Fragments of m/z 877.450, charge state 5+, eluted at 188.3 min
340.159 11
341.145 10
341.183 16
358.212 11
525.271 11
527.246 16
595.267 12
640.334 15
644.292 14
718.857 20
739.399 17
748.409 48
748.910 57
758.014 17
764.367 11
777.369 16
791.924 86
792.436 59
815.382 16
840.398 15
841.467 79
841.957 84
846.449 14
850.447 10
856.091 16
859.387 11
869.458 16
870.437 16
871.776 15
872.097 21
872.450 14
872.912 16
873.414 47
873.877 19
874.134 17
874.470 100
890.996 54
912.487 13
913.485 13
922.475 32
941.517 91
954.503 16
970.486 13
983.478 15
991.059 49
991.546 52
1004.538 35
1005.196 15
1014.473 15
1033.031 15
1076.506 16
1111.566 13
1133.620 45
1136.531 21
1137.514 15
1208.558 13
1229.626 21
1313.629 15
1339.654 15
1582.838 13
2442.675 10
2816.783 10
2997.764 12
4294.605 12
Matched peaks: 340.159 is b_3-H2O, 341.145 is b_3-NH3, 341.183 is y_3-NH3, 358.212 is y_3, 527.246 is internal-PEKGD, 640.334 is internal-PEKGDI, 739.399 is y_13-H2O²⁺, 748.409 is y_13²⁺, 748.910 is y_13²⁺ isotope, 791.924 is y_14²⁺, 815.382 is b_14-H2O²⁺, 841.467 is y_15²⁺, 872.912 is b_15-H2O²⁺, 873.414 is b_15-H2O²⁺ isotope, 874.134 is y_24³⁺, 874.470 is y_24³⁺ isotope, 890.996 is y_16²⁺, 912.487 is y_25³⁺, 941.517 is y_17²⁺, 991.059 is y_18²⁺, 1004.538 is y_27³⁺, 1076.506 is b_10-NH3, 1133.620 is y_21²⁺, 1582.838 is y_14
First choice: QQTPDKPSPNMFYIDPEKGDIVTVVSPALLDRETLENPK selected as M+1 - 70%; QQTPDKPSPN[Deamidated]MFYIDPEKGDIVTVVSPALLDRETLENPK - 15%; none of these - 15%
The extra dalton could be deamidation or an isotope peak.
Protein's organism: Homo sapiens; Neutral mass: 4382.214 Da (M+1 peak)

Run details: The sample was taken from Homo sapiens. Extracellular matrix remodelling in varicose saphenous veins was compared with normal saphenous veins using proteomics. ECM proteins were sequentially extracted with NaCl and guanidine hydrochloride from tissue of six patients per group. Sample conditions: material: saphenous vein tissue; clinical group: normal saphenous vein; extract: 4 M guanidine hydrochloride extract. The peptides result from digestion with trypsin. The technique used to fragment the peptides was HCD.